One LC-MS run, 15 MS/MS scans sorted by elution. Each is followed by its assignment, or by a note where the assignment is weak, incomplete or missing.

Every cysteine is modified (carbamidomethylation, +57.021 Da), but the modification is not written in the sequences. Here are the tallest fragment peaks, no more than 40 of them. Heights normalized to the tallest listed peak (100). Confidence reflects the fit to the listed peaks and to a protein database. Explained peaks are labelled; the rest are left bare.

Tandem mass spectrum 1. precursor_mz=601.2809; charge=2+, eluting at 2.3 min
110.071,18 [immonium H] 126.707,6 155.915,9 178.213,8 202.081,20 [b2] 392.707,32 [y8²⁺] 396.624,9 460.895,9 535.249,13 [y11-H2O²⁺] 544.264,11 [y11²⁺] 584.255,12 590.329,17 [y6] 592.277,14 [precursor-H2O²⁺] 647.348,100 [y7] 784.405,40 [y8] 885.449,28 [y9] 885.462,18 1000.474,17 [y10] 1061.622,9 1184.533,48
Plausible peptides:
- NSDTHGTLGSGR (0.99)

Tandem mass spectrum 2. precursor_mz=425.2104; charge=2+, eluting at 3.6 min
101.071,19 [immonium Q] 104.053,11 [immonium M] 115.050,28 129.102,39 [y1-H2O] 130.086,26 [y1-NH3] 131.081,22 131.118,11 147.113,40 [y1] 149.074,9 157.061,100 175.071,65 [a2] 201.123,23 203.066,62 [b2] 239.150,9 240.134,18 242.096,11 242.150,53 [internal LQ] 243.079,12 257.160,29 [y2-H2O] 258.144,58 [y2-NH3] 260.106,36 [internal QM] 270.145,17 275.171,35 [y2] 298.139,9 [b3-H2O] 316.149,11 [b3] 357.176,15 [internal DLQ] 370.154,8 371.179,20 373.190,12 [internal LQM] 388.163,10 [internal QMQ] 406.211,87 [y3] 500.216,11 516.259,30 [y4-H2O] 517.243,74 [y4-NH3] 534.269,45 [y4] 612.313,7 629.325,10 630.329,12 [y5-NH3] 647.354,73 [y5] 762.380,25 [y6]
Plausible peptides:
- SDLQMQK (0.99)

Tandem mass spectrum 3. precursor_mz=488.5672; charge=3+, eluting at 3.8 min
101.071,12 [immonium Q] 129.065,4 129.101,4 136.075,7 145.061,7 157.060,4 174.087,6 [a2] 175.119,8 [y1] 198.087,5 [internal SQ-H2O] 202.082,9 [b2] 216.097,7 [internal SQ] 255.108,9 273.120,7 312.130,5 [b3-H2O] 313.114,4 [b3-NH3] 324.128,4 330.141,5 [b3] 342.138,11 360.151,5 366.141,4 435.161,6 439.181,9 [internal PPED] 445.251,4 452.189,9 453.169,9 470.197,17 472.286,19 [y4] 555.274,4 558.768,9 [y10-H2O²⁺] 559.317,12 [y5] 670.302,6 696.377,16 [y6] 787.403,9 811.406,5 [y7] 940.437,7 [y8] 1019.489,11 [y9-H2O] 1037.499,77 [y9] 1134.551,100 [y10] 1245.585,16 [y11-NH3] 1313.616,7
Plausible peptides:
- NSQPPEDHSPISR (0.99)

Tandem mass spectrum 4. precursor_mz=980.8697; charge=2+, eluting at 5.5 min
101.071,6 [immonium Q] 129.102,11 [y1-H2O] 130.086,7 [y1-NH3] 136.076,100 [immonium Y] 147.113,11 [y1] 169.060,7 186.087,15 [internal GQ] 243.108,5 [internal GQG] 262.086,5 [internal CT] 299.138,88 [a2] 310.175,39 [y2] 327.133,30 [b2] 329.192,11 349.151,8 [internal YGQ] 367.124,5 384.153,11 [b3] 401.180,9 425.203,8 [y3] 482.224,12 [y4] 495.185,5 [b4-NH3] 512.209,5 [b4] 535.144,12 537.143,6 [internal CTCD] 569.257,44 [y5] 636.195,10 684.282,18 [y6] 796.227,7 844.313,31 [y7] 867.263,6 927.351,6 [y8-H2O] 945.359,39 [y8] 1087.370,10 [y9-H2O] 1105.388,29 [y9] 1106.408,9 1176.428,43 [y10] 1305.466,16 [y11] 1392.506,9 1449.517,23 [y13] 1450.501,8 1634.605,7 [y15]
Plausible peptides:
- YYGQGSEACTCDSGDYK (0.99)

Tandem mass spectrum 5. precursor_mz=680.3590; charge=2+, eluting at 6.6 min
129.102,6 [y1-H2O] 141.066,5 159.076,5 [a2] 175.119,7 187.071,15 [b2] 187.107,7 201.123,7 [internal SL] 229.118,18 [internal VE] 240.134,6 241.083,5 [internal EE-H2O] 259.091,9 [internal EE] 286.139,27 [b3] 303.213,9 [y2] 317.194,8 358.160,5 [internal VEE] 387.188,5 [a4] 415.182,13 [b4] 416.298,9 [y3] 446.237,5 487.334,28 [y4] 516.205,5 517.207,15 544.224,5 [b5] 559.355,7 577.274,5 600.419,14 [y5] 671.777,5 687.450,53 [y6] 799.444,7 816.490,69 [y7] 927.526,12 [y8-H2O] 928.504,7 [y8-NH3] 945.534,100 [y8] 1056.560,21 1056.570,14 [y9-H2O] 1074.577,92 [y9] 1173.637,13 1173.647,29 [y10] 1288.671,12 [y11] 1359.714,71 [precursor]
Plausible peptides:
- ADVEEESLALRK (0.99)

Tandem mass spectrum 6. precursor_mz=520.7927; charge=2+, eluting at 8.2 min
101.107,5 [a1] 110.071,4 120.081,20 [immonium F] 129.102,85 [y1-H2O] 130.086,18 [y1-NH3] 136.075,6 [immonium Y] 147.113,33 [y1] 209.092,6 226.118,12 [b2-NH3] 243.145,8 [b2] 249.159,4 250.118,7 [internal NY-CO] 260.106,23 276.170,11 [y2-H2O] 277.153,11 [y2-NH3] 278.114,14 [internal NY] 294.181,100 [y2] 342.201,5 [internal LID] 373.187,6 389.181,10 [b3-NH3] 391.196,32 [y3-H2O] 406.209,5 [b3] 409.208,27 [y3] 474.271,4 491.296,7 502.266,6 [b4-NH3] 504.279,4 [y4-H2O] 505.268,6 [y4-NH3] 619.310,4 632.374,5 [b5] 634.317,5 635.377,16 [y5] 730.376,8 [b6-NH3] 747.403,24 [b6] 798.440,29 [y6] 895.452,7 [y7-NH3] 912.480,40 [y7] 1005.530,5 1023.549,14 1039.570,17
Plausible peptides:
- KNYLIDFK (0.99)

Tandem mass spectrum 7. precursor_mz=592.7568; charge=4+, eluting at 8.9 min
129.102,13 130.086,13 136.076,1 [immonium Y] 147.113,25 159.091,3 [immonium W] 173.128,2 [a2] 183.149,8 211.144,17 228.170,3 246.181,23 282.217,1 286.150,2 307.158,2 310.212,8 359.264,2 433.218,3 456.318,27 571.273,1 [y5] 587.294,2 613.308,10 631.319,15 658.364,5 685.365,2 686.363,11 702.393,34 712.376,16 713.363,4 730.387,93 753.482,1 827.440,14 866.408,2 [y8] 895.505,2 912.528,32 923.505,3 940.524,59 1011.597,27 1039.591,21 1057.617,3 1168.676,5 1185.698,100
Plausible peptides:
- VTWYCCGPTVYDASHMGHAR (0.60)
- anything else (0.40)

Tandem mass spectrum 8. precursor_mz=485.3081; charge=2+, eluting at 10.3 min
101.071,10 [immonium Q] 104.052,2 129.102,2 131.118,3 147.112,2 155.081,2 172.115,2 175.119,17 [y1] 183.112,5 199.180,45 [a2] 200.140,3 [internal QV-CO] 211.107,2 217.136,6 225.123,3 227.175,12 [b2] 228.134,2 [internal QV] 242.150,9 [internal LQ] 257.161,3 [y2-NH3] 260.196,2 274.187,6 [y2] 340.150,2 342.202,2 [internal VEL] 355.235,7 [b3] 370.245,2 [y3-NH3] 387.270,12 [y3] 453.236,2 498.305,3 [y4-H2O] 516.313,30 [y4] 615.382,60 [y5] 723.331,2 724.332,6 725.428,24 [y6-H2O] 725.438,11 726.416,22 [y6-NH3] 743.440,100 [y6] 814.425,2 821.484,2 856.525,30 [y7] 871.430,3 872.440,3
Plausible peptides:
- ILQVELVR (0.99)

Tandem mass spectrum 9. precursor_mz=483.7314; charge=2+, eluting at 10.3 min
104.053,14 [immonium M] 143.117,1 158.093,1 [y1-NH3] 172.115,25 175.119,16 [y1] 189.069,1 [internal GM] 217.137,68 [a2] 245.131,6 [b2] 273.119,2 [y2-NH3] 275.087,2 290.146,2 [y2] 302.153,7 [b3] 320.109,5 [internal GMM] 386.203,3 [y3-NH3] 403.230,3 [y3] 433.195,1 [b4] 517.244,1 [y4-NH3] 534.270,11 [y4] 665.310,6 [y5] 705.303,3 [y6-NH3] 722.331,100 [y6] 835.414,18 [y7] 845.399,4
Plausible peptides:
- MIGMMLDR (0.99)

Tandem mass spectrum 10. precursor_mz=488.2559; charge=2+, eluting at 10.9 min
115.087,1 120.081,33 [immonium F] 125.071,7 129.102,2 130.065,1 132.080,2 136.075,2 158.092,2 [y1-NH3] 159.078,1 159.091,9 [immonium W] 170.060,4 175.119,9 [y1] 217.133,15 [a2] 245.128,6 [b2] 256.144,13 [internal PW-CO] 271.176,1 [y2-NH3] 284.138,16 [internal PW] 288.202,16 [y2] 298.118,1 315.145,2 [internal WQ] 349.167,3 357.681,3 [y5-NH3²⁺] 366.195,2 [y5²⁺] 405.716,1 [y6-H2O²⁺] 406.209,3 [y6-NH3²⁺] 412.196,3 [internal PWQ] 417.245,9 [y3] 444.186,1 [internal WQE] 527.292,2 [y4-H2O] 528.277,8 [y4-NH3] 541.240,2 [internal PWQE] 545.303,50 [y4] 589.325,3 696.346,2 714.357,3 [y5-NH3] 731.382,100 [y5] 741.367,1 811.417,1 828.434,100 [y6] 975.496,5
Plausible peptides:
- FPWQELR (0.99)

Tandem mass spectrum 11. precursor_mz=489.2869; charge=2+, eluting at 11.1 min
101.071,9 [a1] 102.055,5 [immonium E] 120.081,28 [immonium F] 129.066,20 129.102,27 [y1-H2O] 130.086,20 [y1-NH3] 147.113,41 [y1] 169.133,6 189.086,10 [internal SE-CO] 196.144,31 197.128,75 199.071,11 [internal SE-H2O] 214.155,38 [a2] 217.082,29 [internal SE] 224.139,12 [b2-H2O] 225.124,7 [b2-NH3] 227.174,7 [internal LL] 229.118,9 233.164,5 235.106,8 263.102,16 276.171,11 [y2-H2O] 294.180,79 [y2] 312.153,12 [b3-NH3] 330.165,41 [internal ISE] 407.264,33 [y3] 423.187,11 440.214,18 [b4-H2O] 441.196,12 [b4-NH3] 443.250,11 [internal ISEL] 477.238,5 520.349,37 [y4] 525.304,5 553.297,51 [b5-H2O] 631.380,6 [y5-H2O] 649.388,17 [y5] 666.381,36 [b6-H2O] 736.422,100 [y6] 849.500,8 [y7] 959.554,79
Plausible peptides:
- QISELLFK (0.99)

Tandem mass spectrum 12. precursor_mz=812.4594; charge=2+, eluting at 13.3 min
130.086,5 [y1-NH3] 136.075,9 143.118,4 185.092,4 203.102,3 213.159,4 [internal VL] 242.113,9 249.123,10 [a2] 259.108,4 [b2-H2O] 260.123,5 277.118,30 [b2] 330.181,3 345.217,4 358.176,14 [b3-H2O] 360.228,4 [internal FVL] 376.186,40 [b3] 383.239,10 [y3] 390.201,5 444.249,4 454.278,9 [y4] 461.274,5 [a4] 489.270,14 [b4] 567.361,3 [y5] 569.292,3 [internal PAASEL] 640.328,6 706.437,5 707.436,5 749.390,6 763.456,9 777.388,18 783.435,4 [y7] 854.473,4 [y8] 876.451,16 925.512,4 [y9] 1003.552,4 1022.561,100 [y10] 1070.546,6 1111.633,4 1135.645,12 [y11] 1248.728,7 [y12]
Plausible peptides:
- EFVLLPAASELAHVK (0.99)

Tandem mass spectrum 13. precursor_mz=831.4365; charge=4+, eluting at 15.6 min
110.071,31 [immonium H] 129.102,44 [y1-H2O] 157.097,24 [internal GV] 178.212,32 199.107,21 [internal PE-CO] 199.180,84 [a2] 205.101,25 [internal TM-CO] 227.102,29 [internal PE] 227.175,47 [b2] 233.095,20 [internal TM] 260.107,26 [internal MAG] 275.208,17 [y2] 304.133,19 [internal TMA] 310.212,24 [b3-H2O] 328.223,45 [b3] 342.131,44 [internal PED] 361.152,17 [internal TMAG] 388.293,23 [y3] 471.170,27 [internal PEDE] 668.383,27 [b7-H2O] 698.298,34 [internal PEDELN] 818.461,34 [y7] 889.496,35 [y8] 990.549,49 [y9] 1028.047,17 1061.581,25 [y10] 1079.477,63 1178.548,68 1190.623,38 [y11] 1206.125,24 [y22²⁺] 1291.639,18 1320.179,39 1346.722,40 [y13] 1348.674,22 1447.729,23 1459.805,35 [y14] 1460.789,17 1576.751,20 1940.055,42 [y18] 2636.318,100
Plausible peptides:
- LLTMAGVPEDELNPFHVLGVEATASDVELKK (0.90)

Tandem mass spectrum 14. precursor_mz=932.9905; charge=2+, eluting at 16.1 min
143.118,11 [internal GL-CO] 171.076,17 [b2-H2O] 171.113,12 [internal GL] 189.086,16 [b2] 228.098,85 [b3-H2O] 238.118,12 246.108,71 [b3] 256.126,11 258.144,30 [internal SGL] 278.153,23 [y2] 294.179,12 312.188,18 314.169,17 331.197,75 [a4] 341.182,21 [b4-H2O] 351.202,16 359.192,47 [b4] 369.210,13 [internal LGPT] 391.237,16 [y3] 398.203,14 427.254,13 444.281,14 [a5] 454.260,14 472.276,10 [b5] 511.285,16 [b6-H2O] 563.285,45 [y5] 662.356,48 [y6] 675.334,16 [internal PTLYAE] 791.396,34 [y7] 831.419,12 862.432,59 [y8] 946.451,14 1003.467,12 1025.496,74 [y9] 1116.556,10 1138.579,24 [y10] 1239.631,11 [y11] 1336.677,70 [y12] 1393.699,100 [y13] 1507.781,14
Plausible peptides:
- TSGLLGPTLYAEVGDIMK (0.99)

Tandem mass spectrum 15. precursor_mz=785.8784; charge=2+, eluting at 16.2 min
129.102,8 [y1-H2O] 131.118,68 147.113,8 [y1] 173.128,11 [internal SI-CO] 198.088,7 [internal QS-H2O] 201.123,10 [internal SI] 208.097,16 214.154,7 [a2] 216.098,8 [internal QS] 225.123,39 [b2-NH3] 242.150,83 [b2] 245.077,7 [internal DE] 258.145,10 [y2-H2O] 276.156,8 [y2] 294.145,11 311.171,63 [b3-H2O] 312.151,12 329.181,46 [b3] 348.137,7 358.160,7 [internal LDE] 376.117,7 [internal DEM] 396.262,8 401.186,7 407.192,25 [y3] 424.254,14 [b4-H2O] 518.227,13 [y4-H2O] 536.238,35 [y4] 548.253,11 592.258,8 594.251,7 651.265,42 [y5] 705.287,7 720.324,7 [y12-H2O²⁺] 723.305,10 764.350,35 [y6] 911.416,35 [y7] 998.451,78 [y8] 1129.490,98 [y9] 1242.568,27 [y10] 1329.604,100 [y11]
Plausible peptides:
- LQSIMSFLDEMEK (0.99)

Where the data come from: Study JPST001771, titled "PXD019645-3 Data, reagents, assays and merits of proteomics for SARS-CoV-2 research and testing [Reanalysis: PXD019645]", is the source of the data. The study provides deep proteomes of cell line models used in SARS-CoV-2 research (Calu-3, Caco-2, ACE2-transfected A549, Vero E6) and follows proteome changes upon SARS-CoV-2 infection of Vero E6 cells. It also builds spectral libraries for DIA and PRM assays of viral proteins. The sample: material: cells. The protein sample was treated with trypsin for digestion. Instrument: Orbitrap Fusion Lumos.